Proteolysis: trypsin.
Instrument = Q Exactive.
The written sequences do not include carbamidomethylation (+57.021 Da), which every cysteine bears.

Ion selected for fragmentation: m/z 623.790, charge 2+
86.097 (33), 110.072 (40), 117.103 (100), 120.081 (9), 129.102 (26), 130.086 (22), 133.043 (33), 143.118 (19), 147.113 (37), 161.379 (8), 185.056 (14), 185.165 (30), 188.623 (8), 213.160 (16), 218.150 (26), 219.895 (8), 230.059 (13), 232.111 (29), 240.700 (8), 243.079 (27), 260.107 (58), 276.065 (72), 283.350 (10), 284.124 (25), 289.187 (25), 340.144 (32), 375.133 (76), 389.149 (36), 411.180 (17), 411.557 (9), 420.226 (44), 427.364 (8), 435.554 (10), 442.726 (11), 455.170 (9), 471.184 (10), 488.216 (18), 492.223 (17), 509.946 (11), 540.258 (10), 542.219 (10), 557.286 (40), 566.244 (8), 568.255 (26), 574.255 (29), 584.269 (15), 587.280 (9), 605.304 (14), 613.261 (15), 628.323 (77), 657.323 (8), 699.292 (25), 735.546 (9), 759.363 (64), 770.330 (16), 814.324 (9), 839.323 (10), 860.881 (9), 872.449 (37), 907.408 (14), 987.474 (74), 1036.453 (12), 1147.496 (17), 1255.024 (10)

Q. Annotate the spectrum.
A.
86.097 Imm-L/I
110.072 Imm-H
129.102 y1-H2O
130.086 y1-NH3
133.043 Imm-C(cam)
147.113 y1
218.150 y2
232.111 a2
260.107 b2
276.065 int CD
289.187 y3
340.144 int MAH
375.133 b3
389.149 int CDL
411.180 int AHMA
420.226 y4
471.184 int MAHM
488.216 b4
540.258 y5-NH3
557.286 y5
574.255 y10(2+)
628.323 y6
759.363 y7
872.449 y8
987.474 y9
1147.496 y10

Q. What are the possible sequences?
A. VCDLMAHMAAK
Match probability: 99%

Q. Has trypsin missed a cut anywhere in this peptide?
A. Count: 0.

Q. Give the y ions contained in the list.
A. y1, y2, y3, y4, y5, y6, y7, y8, y9 and y10.

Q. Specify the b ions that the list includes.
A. b2, b3 and b4.

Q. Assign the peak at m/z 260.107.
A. The peak at m/z 260.107 comes from b2, that is, the first 2 residues (VC), charge 1+.